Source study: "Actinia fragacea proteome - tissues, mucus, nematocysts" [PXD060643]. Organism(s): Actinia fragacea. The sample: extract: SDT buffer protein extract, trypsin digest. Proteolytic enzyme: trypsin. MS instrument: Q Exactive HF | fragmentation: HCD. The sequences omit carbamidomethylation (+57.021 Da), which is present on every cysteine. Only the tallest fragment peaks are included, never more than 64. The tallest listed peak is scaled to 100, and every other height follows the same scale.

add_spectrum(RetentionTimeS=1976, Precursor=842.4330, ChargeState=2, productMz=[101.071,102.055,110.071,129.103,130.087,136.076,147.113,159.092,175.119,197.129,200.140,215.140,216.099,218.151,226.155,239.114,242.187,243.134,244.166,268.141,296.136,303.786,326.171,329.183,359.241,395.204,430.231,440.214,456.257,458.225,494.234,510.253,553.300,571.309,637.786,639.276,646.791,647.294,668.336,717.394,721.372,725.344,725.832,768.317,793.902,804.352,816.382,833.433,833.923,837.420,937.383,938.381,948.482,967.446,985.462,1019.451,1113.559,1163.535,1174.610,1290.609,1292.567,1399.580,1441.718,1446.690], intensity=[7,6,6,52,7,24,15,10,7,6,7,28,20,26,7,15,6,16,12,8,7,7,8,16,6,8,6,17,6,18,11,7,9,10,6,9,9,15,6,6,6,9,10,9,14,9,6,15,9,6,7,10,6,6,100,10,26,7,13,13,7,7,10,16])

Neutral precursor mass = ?
A neutral mass of 1682.851 Da follows from (m/z − 1.00728) × 2.

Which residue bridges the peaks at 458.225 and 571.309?
It works out to 113.084, which fits leucine or isoleucine (L/I) (residue mass 113.084).

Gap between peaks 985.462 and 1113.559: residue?
Taking the difference yields 128.097, in agreement with lysine (K), residue mass 128.095.

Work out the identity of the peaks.
985.462	y8
129.103	y1-H2O
215.140	a2
1113.559	y9
218.151	y2
136.076	immonium Y
216.099	internal TN
458.225	b4
440.214	b4-H2O
243.134	b2
329.183	y3-H2O
147.113	y1
833.433	precursor-H2O^2
1174.610	b10
1441.718	y12
571.309	b5
833.923	precursor-NH3^2
725.344	y6
768.317	internal PYTNYE
553.300	b5-H2O
639.276	internal PYTNY
326.171	b3-H2O
130.087	y1-NH3
510.253	y4
200.140	y2-H2O
226.155	internal KP
967.446	y8-H2O
721.372	y12^2
430.231	a4
102.055	a1
242.187	internal LK

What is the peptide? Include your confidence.
EITNLKPYTNYEAK - near certain, 99%
Likely co-fragmented peptide: THGVSAINEAACDIAR (2+, m/z 842.91): y1 175.119, b2 239.114, b3 296.136, y3 359.241, b4 395.204, y12 1290.609